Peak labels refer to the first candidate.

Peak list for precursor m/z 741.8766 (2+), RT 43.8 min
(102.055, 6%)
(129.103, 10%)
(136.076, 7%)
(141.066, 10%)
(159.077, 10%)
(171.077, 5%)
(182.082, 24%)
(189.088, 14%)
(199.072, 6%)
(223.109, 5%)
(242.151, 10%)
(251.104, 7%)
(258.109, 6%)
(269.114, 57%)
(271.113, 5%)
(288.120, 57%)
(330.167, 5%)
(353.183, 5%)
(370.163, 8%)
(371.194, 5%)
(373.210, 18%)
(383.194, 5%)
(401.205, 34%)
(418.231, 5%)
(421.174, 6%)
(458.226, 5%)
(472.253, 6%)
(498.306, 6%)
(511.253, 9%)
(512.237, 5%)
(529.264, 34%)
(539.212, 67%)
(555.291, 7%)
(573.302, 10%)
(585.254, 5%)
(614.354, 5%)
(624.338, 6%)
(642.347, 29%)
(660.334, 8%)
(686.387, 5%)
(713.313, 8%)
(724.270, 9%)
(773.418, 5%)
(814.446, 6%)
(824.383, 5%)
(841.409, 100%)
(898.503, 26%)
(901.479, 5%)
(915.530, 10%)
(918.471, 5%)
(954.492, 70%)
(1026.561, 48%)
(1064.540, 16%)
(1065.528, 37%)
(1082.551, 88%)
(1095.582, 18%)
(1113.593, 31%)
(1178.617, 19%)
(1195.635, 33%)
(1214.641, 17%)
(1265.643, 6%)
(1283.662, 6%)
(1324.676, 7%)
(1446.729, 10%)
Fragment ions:
182.082,y1 +Y
269.114,y2 +S
370.163,y3 +T
585.254,y5 +QS
713.313,y6 +Q
841.409,y7 +K
954.492,y8 +I
1082.551,y9 +Q
1195.635,y10 +I
1324.676,y11 +E
159.077,b2 +AS
288.120,b3 +E
401.205,b4 +I
529.264,b5 +Q
642.347,b6 +I
898.503,b8 +KQ
1026.561,b9 +Q
1113.593,b10 +S
1214.641,b11 +T
251.104,y2-H2O
824.383,y7-NH3
1064.540,y9-H2O
1065.528,y9-NH3
1178.617,y10-NH3
141.066,b2-H2O
383.194,b4-H2O
511.253,b5-H2O
512.237,b5-NH3
624.338,b6-H2O
1095.582,b10-H2O
1283.662,b12-H2O
373.210,a4
614.354,a6
171.077,ST-H2O internal
189.088,ST internal
242.151,IQ internal
330.167,SEI internal
353.183,EIQ-H2O internal
371.194,EIQ internal
458.226,SEIQ internal
472.253,KQQS internal
498.306,QIKQ internal
102.055,immonium E
136.076,immonium Y
Shortlist:
- ASEIQIKQQSTSY, 99%
Modified residues: none; Formula: C63H103N17O24; Mass error: +1.7 ppm; Matched intensity: 83%; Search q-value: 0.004; Observed mass: 1481.739 Da; Order not shown by the fragments: A1-S2

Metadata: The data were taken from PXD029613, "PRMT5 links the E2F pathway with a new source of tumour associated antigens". Organism(s): Homo sapiens. Conditions of this sample: strain: HCT116; material: colon cancer cells. These are peptides measured without any protease digest. The instrument was Orbitrap Fusion Lumos.